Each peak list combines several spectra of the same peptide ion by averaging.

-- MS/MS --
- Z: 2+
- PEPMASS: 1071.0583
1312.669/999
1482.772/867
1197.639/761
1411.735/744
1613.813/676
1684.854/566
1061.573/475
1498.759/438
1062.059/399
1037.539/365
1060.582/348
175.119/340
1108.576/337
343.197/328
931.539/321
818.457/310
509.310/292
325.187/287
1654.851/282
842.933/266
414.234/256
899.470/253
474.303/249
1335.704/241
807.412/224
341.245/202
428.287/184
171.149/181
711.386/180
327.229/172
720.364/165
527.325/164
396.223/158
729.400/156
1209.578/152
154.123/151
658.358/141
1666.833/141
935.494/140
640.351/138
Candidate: LGTALAMAVDHEIN(deam)MVSLVR (confidence 90%)
Modified residues: deamidation on N14 | Theoretical neutral mass: 2140.1020 Da | Protein's organism: Escherichia coli
Explained peaks:
m/z 175.119: y(1)
m/z 474.303: y(4)
m/z 1061.573: y(9)
m/z 935.494: y(17)++
m/z 343.197: b(4)
m/z 527.325: b(6)
m/z 658.358: b(7)
m/z 729.400: b(8)
m/z 1209.578: b(12)
m/z 325.187: b(4)-H2O
m/z 509.310: b(6)-H2O
m/z 640.351: b(7)-H2O
m/z 711.386: b(8)-H2O
m/z 1062.059: precursor-H2O++

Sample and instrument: The sample under study is from Escherichia coli. Spectra were acquired by HCD fragmentation.